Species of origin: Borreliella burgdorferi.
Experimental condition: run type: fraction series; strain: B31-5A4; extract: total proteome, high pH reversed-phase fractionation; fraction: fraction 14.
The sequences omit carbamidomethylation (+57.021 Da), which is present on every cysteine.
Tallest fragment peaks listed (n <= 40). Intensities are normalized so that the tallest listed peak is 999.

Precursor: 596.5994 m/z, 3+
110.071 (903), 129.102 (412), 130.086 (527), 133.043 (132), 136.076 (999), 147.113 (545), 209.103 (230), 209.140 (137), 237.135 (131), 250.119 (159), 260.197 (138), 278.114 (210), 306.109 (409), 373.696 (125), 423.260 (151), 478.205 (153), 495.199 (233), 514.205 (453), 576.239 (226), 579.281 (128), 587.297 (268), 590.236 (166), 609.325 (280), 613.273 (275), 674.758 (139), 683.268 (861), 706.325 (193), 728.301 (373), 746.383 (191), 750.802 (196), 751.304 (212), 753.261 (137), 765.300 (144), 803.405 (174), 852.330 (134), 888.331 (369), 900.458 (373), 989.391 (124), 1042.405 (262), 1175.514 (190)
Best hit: none found